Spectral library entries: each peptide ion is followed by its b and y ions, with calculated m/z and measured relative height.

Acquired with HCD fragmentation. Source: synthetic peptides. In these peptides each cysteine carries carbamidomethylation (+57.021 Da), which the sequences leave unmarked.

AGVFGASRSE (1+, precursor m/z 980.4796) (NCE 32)
129.066 41 b2
228.134 569 b3
235.092 211 y2
375.203 160 b4
391.194 216 y3
432.224 367 b5
478.226 228 y4
503.261 409 b6
549.263 150 y5
590.293 128 b7
606.284 286 y6
746.394 999 b8
753.353 192 y7
833.426 417 b9
852.421 78 y8
909.442 52 y9

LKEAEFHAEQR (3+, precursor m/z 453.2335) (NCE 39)
175.119 378 y1
242.186 61 b2
303.178 520 y2
320.662 457 y5^2+
371.229 34 b3
394.196 225 y6^2+
432.220 272 y3
458.717 76 y7^2+
494.236 198 y8^2+
503.257 999 y4
558.757 85 y9^2+
622.805 50 y10^2+
640.316 646 y5
787.385 312 y6
916.427 151 y7
987.464 135 y8
1116.507 90 y9

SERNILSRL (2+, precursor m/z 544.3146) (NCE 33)
132.102 451 y1
217.082 694 b2
288.203 85 y2
300.659 37 b5^2+
373.183 290 b3
375.235 476 y3
400.717 45 b7^2+
436.277 957 y7^2+
478.767 999 b8^2+
487.226 189 b4
500.799 58 y8^2+
600.310 429 b5
601.403 297 y5
713.394 589 b6
715.446 584 y6
800.426 258 b7

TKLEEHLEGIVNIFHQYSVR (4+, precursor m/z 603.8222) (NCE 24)
175.119 24 y1
230.150 281 b2
343.234 38 b3
361.219 13 y3
369.693 92 b6^2+
395.204 87 y6^2+
417.231 9 b11^3+
426.235 97 b7^2+
468.738 36 y7^2+
472.277 39 b4
490.756 128 b8^2+
519.267 26 b9^2+
524.283 57 y4
525.280 28 y8^2+
558.970 52 y14^3+
575.809 58 b10^2+
582.301 67 y9^2+
587.649 73 b15^3+
625.343 29 b11^2+
630.335 61 b16^3+
631.836 94 y10^2+
647.671 100 y16^3+
652.341 76 y5
682.364 80 b12^2+
684.690 30 b17^3+
688.378 21 y11^2+
690.685 112 y17^3+
716.888 167 y12^2+
728.380 999 y18^3+
738.378 75 b6
738.906 55 b13^2+
771.078 19 y19^3+
781.410 156 y13^2+
789.400 60 y6
837.952 40 y14^2+
936.469 22 y7

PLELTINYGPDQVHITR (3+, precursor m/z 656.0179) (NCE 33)
175.119 747 y1
211.144 909 b2
276.167 426 y2
313.193 623 y5^2+
340.187 999 b3
389.251 268 y3
453.271 273 b4
483.262 434 y8^2+
511.773 814 y9^2+
526.310 825 y4
554.318 352 b5
593.304 380 y10^2+
625.378 390 y5
650.326 461 y11^2+
753.437 387 y6
868.464 272 y7
878.455 355 y15^2+
965.516 866 y8
1022.538 957 y9
1185.601 288 y10
1299.644 410 y11

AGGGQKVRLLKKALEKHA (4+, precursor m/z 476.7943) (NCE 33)
129.066 212 b2
186.087 56 b3
243.109 23 b4
398.737 46 y7^2+
462.785 66 y8^2+
519.327 108 y9^2+
554.689 36 y14^3+
554.851 90 b11^2+
573.697 96 y15^3+
592.704 431 y16^3+
597.336 134 y5
605.707 59 b17^3+
611.711 999 y17^3+
668.373 116 y6
767.501 41 y13^2+
796.468 62 y7

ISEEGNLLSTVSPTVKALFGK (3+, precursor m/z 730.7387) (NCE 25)
147.113 29 y1
201.123 364 b2
204.134 36 y2
330.166 72 b3
351.203 31 y3
459.209 71 b4
480.797 94 y9^2+
524.313 127 y10^2+
535.324 20 y5
573.848 55 y11^2+
624.372 73 y12^2+
630.273 49 b6
667.888 317 y13^2+
724.430 423 y14^2+
743.357 61 b7
780.972 120 y15^2+
837.993 108 y16^2+
856.441 32 b8
866.504 468 y17^2+
931.025 422 y18^2+
960.588 118 y9
995.546 690 y19^2+
1039.062 999 y20^2+
1047.620 166 y10
1146.688 37 y11
1247.736 35 y12
1334.768 51 y13
1447.852 27 y14

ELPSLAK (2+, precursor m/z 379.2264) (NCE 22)
147.113 22 y1
218.150 56 y2
243.134 67 b2
258.163 999 y5^2+
314.705 6 y6^2+
331.234 39 y3
418.266 114 y4
515.319 780 y5
628.403 4 y6

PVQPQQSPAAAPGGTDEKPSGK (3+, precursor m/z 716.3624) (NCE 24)
147.113 5 y1
197.128 3 b2
204.134 5 y2
291.166 4 y3
323.182 18 y6^2+
325.187 24 b3
380.695 3 y7^2+
388.219 61 y4
431.219 5 y8^2+
459.730 24 y9^2+
488.241 8 y10^2+
516.314 19 y5
536.767 999 y11^2+
550.298 5 b5
572.286 129 y12^2+
645.357 27 y6
678.357 5 b6
760.384 19 y7
765.389 6 b7
861.431 14 y8
862.442 10 b8
918.453 24 y9
933.479 6 b9
975.474 57 y10
1004.516 89 b10
1072.527 290 y11
1075.553 232 b11
1143.564 22 y12
1214.601 8 y13
1229.627 3 b13
1502.723 4 b16